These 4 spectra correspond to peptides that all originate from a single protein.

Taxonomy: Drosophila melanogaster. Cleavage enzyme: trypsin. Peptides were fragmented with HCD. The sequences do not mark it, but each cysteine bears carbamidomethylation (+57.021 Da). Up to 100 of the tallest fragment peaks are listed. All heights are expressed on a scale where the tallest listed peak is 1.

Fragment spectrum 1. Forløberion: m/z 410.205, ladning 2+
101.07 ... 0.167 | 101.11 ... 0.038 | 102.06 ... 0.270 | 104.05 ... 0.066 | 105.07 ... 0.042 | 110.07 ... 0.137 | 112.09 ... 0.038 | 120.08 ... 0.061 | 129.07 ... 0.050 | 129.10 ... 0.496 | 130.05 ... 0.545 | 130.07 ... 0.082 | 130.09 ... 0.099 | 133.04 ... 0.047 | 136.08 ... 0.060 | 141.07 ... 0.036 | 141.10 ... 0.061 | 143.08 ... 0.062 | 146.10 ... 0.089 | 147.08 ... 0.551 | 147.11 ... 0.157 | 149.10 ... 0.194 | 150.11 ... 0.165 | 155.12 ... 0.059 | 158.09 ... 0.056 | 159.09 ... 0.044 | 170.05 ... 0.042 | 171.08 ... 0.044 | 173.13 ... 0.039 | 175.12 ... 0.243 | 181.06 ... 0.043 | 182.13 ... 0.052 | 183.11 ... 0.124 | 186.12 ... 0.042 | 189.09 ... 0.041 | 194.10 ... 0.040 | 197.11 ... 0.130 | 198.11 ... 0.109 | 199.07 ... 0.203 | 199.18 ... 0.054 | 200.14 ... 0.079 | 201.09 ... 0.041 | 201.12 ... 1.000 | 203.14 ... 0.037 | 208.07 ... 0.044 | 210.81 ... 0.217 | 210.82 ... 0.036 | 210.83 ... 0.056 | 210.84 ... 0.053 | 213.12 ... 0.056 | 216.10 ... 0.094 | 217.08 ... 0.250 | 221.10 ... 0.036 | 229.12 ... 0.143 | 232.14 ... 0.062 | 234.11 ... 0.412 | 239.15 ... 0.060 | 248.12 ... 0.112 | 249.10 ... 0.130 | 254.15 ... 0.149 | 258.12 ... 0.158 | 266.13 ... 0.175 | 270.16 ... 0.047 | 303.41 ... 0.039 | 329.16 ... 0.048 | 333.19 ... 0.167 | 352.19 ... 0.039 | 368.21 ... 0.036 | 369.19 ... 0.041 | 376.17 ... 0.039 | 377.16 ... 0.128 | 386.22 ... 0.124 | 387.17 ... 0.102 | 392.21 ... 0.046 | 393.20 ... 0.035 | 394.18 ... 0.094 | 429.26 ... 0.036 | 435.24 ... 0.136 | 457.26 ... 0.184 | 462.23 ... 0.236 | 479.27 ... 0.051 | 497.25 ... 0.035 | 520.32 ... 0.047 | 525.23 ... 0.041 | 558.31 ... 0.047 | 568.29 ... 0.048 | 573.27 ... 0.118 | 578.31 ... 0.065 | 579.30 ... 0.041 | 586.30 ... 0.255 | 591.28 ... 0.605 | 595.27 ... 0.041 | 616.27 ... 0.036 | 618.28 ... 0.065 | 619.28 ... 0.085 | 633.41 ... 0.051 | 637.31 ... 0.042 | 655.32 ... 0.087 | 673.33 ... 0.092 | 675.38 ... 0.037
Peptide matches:
1. KAWAESQ [98%]
Annotated peaks: {"101.07": "imm Q", "101.11": "a1", "102.06": "imm E", "129.07": "y1-H2O", "130.05": "y1-NH3", "147.08": "y1", "159.09": "imm W", "182.13": "b2-H2O", "183.11": "b2-NH3", "200.14": "b2", "216.10": "y2-H2O", "217.08": "y2-NH3", "234.11": "y2", "329.16": "AWA internal", "368.21": "b3-H2O", "369.19": "b3-NH3", "386.22": "b3", "387.17": "WAE internal", "429.26": "a4", "457.26": "b4", "558.31": "a5", "568.29": "b5-H2O", "586.30": "b5", "655.32": "b6-H2O", "673.33": "b6"}

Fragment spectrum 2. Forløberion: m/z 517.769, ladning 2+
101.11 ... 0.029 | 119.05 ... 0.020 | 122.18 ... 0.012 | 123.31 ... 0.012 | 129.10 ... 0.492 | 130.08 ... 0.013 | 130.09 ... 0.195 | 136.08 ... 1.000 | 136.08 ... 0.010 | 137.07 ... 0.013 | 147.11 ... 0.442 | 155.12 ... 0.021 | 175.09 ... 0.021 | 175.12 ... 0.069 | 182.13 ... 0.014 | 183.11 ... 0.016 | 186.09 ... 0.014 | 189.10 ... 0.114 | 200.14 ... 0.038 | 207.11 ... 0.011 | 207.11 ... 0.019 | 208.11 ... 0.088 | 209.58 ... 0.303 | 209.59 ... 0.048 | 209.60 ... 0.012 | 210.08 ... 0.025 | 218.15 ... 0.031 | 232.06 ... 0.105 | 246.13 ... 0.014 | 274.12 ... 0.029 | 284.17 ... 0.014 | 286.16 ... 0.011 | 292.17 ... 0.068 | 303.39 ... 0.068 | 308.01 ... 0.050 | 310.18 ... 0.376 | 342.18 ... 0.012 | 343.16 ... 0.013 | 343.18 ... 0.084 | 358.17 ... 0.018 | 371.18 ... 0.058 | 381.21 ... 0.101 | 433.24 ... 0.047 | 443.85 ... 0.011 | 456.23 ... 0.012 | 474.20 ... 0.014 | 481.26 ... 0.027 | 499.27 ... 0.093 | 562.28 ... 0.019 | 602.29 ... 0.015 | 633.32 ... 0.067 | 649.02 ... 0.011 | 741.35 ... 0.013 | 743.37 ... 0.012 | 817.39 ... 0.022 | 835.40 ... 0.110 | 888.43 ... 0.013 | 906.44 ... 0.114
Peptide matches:
1. KAW[Oxidation]AESQAK [90%]
Annotated peaks: {"101.11": "a1", "129.10": "y1-H2O", "130.09": "y1-NH3", "147.11": "y1", "182.13": "b2-H2O", "183.11": "b2-NH3", "200.14": "b2", "218.15": "y2", "433.24": "y4", "456.23": "b4-NH3", "474.20": "AW[Oxidation]AE internal", "562.28": "y5", "602.29": "b5", "633.32": "y6", "817.39": "b7", "835.40": "y7", "888.43": "b8", "906.44": "y8"}

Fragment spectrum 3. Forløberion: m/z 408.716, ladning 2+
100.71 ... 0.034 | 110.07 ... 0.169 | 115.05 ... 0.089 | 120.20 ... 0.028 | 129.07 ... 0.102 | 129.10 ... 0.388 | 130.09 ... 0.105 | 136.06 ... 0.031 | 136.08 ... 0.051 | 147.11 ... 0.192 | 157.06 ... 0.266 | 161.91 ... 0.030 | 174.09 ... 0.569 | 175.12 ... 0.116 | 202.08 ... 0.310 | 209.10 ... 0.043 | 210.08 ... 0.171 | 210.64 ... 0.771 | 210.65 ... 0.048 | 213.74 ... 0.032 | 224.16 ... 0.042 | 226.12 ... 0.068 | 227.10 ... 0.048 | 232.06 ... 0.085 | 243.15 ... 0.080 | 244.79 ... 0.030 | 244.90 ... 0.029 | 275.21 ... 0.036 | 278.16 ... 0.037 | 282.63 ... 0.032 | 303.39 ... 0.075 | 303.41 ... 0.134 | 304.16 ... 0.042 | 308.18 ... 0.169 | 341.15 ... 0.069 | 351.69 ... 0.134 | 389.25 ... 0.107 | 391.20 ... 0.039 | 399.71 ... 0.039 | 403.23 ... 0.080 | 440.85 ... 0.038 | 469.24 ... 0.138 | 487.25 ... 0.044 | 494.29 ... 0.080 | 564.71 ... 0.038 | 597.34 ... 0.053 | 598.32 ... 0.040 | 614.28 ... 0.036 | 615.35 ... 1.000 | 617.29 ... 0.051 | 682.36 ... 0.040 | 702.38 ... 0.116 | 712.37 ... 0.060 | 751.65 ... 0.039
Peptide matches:
1. NSPENKK [98%]
Annotated peaks: {"129.10": "y1-H2O", "130.09": "y1-NH3", "147.11": "y1", "174.09": "a2", "202.08": "b2", "227.10": "PE internal", "243.15": "NK internal", "275.21": "y2", "308.18": "y5^2+", "341.15": "PEN internal", "351.69": "y6^2+", "389.25": "y3", "399.71": "p-H2O^2+", "469.24": "PENK internal", "597.34": "y5-H2O", "598.32": "y5-NH3", "615.35": "y5", "702.38": "y6"}

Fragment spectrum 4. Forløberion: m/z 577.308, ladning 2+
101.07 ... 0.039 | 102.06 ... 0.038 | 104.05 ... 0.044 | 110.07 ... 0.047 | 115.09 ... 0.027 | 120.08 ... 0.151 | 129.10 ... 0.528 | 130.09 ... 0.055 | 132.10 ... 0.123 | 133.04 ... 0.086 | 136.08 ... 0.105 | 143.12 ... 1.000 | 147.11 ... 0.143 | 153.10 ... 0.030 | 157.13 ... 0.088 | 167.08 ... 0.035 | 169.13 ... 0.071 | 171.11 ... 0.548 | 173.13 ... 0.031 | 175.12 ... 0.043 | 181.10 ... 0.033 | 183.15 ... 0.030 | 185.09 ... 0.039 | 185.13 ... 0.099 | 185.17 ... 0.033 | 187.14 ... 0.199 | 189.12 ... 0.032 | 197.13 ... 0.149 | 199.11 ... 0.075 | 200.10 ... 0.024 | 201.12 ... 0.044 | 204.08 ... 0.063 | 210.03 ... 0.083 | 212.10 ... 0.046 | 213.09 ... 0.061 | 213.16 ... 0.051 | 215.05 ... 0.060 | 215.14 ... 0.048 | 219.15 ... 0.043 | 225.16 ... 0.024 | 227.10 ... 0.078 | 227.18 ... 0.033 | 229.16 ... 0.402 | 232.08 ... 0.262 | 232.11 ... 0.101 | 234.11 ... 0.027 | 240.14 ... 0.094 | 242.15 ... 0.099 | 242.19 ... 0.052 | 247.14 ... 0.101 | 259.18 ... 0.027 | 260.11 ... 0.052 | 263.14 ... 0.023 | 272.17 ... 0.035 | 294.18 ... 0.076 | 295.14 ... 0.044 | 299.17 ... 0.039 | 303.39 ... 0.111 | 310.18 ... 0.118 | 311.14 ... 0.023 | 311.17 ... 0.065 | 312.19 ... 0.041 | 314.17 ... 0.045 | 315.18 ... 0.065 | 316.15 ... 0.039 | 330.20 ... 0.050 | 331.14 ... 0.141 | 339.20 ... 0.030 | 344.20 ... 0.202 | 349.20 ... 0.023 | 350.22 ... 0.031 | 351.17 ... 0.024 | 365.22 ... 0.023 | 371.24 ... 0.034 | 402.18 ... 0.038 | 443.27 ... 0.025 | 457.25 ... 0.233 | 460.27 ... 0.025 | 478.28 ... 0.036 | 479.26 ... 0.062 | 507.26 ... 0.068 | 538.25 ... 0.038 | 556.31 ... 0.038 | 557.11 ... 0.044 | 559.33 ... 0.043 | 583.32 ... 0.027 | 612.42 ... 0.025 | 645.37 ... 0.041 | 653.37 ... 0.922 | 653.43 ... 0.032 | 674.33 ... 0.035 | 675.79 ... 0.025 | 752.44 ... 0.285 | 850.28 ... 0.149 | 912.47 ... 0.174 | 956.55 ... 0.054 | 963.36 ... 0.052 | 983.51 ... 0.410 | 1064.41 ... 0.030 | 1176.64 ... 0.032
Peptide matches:
1. AVACVPVFYK [99%]
Annotated peaks: {"120.08": "imm F", "129.10": "y1-H2O", "130.09": "y1-NH3", "133.04": "imm C(cam)", "136.08": "imm Y", "143.12": "a2", "147.11": "y1", "153.10": "b2-H2O", "169.13": "VP-CO internal", "171.11": "b2", "197.13": "VP internal", "204.08": "AC-CO internal", "219.15": "VF-CO internal", "232.08": "AC internal", "232.11": "CV-CO internal", "242.15": "b3", "247.14": "VF internal", "260.11": "CV internal", "310.18": "y2", "311.14": "FY internal", "331.14": "VAC internal", "344.20": "PVF internal", "402.18": "b4", "443.27": "VPVF internal", "457.25": "y3", "507.26": "PVFY internal", "556.31": "y4", "653.37": "y5", "752.44": "y6", "912.47": "y7", "983.51": "y8"}

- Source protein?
  Reduction of Rh1, isoform A (roh, Q0E8X7).

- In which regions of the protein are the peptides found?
  AVACVPVFYK (47-56), NSPENKK (62-68), KAWAESQ (68-74), KAWAESQAK (68-76).

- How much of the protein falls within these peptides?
  30%, that is 25 of 82 residues.